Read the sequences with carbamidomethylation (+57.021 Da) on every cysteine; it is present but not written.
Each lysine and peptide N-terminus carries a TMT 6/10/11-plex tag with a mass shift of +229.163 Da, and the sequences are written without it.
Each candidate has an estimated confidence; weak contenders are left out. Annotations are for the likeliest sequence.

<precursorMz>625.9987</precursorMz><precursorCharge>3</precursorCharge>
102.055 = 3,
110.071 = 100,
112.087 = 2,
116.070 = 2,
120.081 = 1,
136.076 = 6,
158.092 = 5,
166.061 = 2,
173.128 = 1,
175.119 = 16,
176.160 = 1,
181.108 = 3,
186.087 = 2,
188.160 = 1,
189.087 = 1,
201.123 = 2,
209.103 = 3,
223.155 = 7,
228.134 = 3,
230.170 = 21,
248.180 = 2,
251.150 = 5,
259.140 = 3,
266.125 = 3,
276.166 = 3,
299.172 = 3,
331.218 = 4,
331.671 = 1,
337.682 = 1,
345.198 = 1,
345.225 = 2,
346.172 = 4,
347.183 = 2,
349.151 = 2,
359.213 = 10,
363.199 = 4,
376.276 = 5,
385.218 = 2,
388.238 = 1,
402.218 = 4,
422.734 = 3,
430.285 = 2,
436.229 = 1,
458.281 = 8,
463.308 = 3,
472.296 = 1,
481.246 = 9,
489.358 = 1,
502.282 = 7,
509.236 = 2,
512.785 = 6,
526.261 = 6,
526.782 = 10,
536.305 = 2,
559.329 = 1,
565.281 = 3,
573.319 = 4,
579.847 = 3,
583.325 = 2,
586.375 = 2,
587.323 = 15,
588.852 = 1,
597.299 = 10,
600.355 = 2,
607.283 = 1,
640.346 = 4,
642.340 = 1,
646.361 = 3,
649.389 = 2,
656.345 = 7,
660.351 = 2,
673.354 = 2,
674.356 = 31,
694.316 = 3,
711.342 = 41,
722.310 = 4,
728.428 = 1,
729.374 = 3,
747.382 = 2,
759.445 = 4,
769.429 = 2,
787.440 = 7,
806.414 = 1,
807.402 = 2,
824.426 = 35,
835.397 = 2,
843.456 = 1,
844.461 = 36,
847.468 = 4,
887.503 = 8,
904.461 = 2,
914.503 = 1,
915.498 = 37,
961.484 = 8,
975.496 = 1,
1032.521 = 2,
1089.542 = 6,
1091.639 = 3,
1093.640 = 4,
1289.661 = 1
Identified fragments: 102.055 imm(E) | 110.071 imm(H) | 112.087 imm(R-NH3) | 136.076 imm(Y) | 158.092 y1-NH3+ | 173.128 internal SI-CO | 175.119 y1+ | 181.108 internal AH-CO | 186.087 internal NA | 189.087 internal ST | 201.123 internal SI | 209.103 internal AH | 223.155 internal HL-CO | 228.134 internal LN | 230.170 intact tag | 251.150 internal HL | 259.140 y2-NH3+ | 266.125 internal GAH | 276.166 y2+ | 299.172 internal LNA | 331.218 a1+ | 346.172 y3-NH3+ | 349.151 internal NAY | 359.213 b1+ | 363.199 y3+ | 430.285 a2+ | 436.229 internal AHLN | 458.281 b2+ | 481.246 y8++ | 509.236 y4-NH3+ | 526.261 y4+ | 526.782 b8++ | 559.329 a3+ | 583.325 b9++ | 587.323 b3+ | 597.299 y5+ | 640.346 b10++ | 646.361 a4+ | 656.345 b4-H2O+ | 674.356 b4+ | 694.316 y6-NH3+ | 711.342 y6+ | 759.445 a5+ | 769.429 b5-H2O+ | 787.440 b5+ | 806.414 y7-H2O+ | 807.402 y7-NH3+ | 824.426 y7+ | 844.461 b6+ | 887.503 a7+ | 915.498 b7+ | 961.484 y8+ | 1032.521 y9+ | 1089.542 y10+ | 1289.661 y12+
Peptide matches:
1) EVESIGAHLNAYSTR | 99%
Precursor mass error: +2.8 ppm
Intensity explained: 83%
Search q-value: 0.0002
Protein: Cytochrome b-c1 complex subunit 1, mitochondrial (Uqcrc1, Q68FY0)
Protein positions: 112-126
Order taken from the database: none

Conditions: Origin (species): Rattus norvegicus. Sample details: strain: INS-1E; material: cell lysate; medium: Krebs-Ringer bicarbonate HEPES buffer; extract: TiO2 phosphopeptide-enriched; multiplexed conditions: high glucose 16.7 mM and low glucose 2.5 mM at 5, 30 and 60 min. The enzyme used for digestion was trypsin. The instrument in this experiment was LTQ Orbitrap Elite.